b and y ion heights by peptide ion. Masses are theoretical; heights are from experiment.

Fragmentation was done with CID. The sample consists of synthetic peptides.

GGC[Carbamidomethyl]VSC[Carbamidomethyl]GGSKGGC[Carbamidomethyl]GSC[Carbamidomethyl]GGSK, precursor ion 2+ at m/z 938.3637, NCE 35
[291.1663, 3] y3
[348.1878, 10] y4
[374.1493, 5] b4
[508.2184, 15] y5
[595.2504, 15] y6
[599.7506, 9] y13++
[628.2614, 5] y14++
[652.2719, 42] y7
[678.2334, 6] b7
[708.2767, 22] y15++
[751.7927, 32] y16++
[764.7734, 10] b16++
[793.2842, 7] b17++
[801.3269, 38] y17++
[812.3026, 25] y8
[822.2869, 3] b9
[865.3109, 17] b19++
[869.3240, 31] y9
[881.3422, 19] y18++
[909.8530, 10] y19++
[926.3455, 97] y10
[1007.4033, 22] b11
[1054.4404, 47] y11
[1064.4248, 11] b12
[1141.4724, 9] y12
[1198.4939, 17] y13
[1224.4554, 21] b13
[1255.5154, 38] y14
[1368.5089, 26] b15
[1415.5460, 19] y15
[1502.5781, 100] y16
[1528.5396, 27] b16
[1601.6465, 3] y17
[1642.5825, 7] b18
[1729.6145, 4] b19

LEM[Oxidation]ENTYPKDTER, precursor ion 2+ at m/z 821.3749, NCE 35
[405.2092, 19] y3
[520.2361, 10] y4
[562.2725, 3] y9++
[633.2549, 3] b5
[648.3311, 3] y5
[700.3115, 52] y11++
[734.3026, 6] b6
[745.3839, 100] y6
[764.8328, 6] y12++
[897.3658, 6] b7
[908.4472, 29] y7
[1009.4949, 19] y8
[1123.5378, 19] y9
[1237.5405, 16] b10
[1252.5804, 10] y10
[1467.6309, 3] b12

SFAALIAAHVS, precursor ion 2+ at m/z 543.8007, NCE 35
[205.1183, 24] y2
[235.1077, 12] b2
[306.1448, 18] b3
[342.1772, 53] y3
[377.1819, 18] b4
[413.2143, 65] y4
[441.7452, 76] b9++
[484.2514, 88] y5
[490.2660, 59] b5
[491.2794, 82] b10++
[500.2847, 18] y10++
[597.3355, 82] y6
[603.3501, 53] b6
[674.3872, 53] b7
[710.4196, 41] y7
[745.4243, 41] b8
[781.4567, 24] y8
[852.4938, 29] y9
[882.4832, 100] b9
[981.5516, 24] b10

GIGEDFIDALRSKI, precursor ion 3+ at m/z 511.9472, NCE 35
[171.1128, 2] b2
[589.3324, 2] y10++
[653.8537, 2] y11++
[682.3644, 100] y12++
[701.8699, 1] b13++

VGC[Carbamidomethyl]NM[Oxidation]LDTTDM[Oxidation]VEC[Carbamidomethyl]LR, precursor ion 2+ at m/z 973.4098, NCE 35
[288.2030, 2] y2
[431.1707, 4] b4
[448.2337, 42] y3
[577.2762, 69] y4
[578.2061, 18] b5
[628.2683, 4] y10++
[676.3447, 33] y5
[691.2902, 13] b6
[758.3280, 4] y12++
[806.3171, 42] b7
[815.3495, 9] y13++
[823.3801, 47] y6
[895.3648, 18] y14++
[907.3648, 13] b8
[923.8755, 22] y15++
[938.4070, 58] y7
[1008.4125, 7] b9
[1039.4547, 58] y8
[1123.4395, 29] b10
[1140.5023, 98] y9
[1255.5293, 100] y10
[1270.4749, 9] b11
[1368.6134, 49] y11
[1369.5432, 42] b12
[1498.5858, 16] b13
[1515.6488, 13] y12
[1629.6917, 9] y13
[1658.6165, 4] b14
[1771.7006, 11] b15

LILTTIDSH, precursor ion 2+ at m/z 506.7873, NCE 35
[156.0768, 5] y1
[227.1754, 40] b2
[243.1088, 4] y2
[340.2595, 13] b3
[358.1357, 6] y3
[393.7032, 7] y7++
[441.3072, 11] b4
[450.2453, 2] y8++
[471.2198, 13] y4
[542.3548, 5] b5
[572.2675, 17] y5
[655.4389, 3] b6
[673.3151, 38] y6
[770.4658, 3] b7
[786.3992, 100] y7
[857.4979, 6] b8
[899.4833, 1] y8

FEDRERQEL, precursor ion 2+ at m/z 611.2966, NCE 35
[277.1183, 3] b2
[415.7276, 54] y6++
[417.1987, 17] b6++
[473.2411, 100] y7++
[481.2279, 8] b7++
[537.7623, 10] y8++
[545.3042, 50] y4
[548.2463, 6] b4
[674.3468, 4] y5
[677.2889, 15] b5
[833.3900, 4] b6
[945.4749, 3] y7

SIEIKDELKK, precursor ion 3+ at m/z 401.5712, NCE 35
[147.1128, 1] y1
[201.1234, 11] b2
[259.1708, 1] y4++
[330.1660, 1] b3
[380.7318, 2] y6++
[437.2738, 12] y7++
[501.7951, 100] y8++
[558.3372, 3] y9++

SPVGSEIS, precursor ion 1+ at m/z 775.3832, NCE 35
[284.1605, 4] b3
[341.1819, 4] b4
[428.2140, 6] b5
[492.2300, 2] y5
[557.2566, 46] b6
[591.2985, 5] y6
[670.3406, 100] b7
[688.3512, 3] y7

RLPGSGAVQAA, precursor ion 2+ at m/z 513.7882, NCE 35
[161.0921, 2] y2
[270.1924, 9] b2
[289.1506, 4] y3
[369.7165, 8] b8++
[388.2191, 2] y4
[424.2667, 3] b4
[433.7458, 18] b9++
[469.2643, 100] b10++
[639.3573, 5] b7
[738.4257, 13] b8
[757.3839, 10] y9
[866.4843, 12] b9

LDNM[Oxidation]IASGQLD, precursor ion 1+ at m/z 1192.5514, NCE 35
[375.1874, 1] y3
[490.1966, 4] b4
[519.2409, 2] y5
[590.2780, 11] y6
[603.2807, 6] b5
[674.3178, 11] b6
[703.3621, 7] y7
[761.3498, 9] b7
[818.3713, 7] b8
[850.3975, 3] y8
[946.4299, 53] b9
[964.4404, 7] y9
[1059.5139, 100] b10

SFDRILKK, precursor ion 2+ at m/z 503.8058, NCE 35
[147.1128, 6] y1
[235.1077, 4] b2
[275.2078, 5] y2
[329.2421, 10] y5++
[350.1347, 3] b3
[386.7556, 2] y6++
[388.2918, 3] y3
[430.7531, 4] b7++
[460.2898, 5] y7++
[619.3198, 9] b5
[657.4770, 6] y5
[732.4039, 50] b6
[772.5040, 6] y6
[860.4988, 100] b7

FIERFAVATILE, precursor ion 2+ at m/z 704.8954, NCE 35
[261.1598, 28] b2
[374.2286, 11] y3
[467.7609, 3] b8++
[475.2762, 18] y4
[518.2847, 18] b9++
[546.3134, 33] y5
[574.8268, 51] b10++
[631.3688, 100] b11++
[645.3818, 14] y6
[693.3719, 4] b5
[716.4189, 3] y7
[764.4090, 19] b6
[863.4873, 64] y8
[934.5145, 42] b8
[1019.5884, 1] y9
[1035.5621, 35] b9
[1148.6462, 81] b10
[1261.7303, 4] b11

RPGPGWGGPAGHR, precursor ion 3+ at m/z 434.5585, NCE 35
[156.0949, 6] b3++
[175.1190, 6] y1
[185.1033, 3] y3++
[204.6213, 3] b4++
[254.1611, 31] b2
[269.1483, 100] y5++
[297.6590, 46] y6++
[311.1826, 4] b3
[312.1779, 18] y2
[326.1697, 53] y7++
[354.6824, 40] b7++
[369.1993, 47] y3
[383.1932, 73] b8++
[408.2354, 5] b4
[419.2094, 15] y8++
[440.2365, 22] y4
[447.7201, 2] y9++
[465.2568, 12] b5
[467.2381, 21] b10++
[495.7488, 7] b11++
[524.7572, 30] y11++
[537.2892, 59] y5
[564.2783, 6] b12++
[573.2836, 26] y12++
[594.3107, 21] y6
[651.3362, 50] b6
[708.3576, 21] b7
[765.3791, 41] b8